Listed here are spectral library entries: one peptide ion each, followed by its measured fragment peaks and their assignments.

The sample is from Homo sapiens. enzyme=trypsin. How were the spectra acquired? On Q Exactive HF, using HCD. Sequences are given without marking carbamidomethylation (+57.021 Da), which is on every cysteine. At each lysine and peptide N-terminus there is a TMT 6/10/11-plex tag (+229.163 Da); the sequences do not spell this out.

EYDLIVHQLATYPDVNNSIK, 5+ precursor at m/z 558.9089
110.072 <43> <H immonium>
119.049 <8>
120.081 <4>
136.076 <65> <Y immonium>
155.093 <7>
167.081 <3>
173.129 <3>
175.119 <3>
185.092 <10> <internal-PD-CO>
187.108 <4>
212.066 <3>
212.103 <5>
213.087 <49> <internal-PD>
229.093 <4> <internal-NN>
230.114 <7>
230.170 <19> <whole tag>
237.134 <4> <internal-VH>
242.150 <3> <internal-QL>
248.181 <3>
266.125 <11> <internal-HQ>
312.155 <7> <internal-PDV>
331.254 <3>
341.146 <9>
359.212 <5> <b1>
365.193 <6> <internal-VHQ>
376.276 <100> <y1>
393.235 <3>
425.202 <3>
426.198 <8> <internal-PDVN>
473.283 <4>
489.360 <30> <y2>
506.319 <11>
522.276 <4> <b2>
540.241 <3> <internal-PDVNN>
550.303 <18> <b7 2+>
562.356 <9>
575.341 <8>
576.392 <11> <y3>
593.352 <33>
600.334 <4>
614.332 <36> <b8 2+>
637.303 <36> <b3>
656.877 <3>
660.304 <3>
670.874 <14> <b9 2+>
690.434 <6> <y4>
706.392 <8> <b10 2+>
716.413 <3>
739.399 <3>
745.393 <7>
746.396 <9>
747.911 <14> <b11-H2O 2+>
750.387 <31> <b4>
787.454 <3> <y5-NH3>
804.478 <5> <y5>
805.432 <25>
822.457 <3>
835.477 <3> <a5>
859.481 <4>
863.471 <41> <b5>
905.495 <5>
933.490 <26>
962.540 <43> <b6>
1099.598 <5> <b7>
Confidence: 99%

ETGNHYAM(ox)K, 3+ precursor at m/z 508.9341
110.072 <100> <H immonium>
119.049 <2>
136.076 <31> <Y immonium>
156.077 <5>
173.150 <3>
175.119 <3>
176.160 <1>
186.153 <2>
188.160 <2>
207.113 <4> <internal-YA-CO>
217.072 <2>
230.170 <39> <whole tag>
230.176 <2>
235.108 <2> <internal-YA>
260.204 <1>
273.135 <3>
273.212 <4>
301.243 <2>
304.368 <2>
331.217 <4> <a1>
332.285 <1>
359.213 <13> <b1>
361.693 <2>
362.185 <14>
362.700 <3>
370.698 <12> <y4-NH3 2+>
376.182 <5> <b5-NH3 2+>
376.276 <21> <y1>
382.183 <1>
384.696 <12> <b5 2+>
386.260 <2>
432.265 <2> <a2>
443.716 <1>
445.260 <3>
452.230 <4>
459.313 <22> <y2-CH4SO>
460.260 <3> <b2>
466.227 <2> <b6 2+>
473.329 <7>
485.329 <2>
503.328 <2>
516.298 <3>
517.282 <12> <b3>
523.311 <2> <y2>
530.350 <43> <y3-CH4SO>
534.308 <4>
544.293 <4>
586.304 <6>
594.348 <6> <y3>
597.358 <3>
602.328 <1>
603.330 <22> <a4>
630.321 <3>
631.294 <2>
631.325 <82> <b4>
658.407 <2>
693.413 <15> <y4-CH4SO>
740.387 <9> <y4-NH3>
751.358 <6> <b5-NH3>
768.384 <6> <b5>
797.435 <1>
858.486 <3>
859.487 <5>
861.495 <3>
Confidence: 99%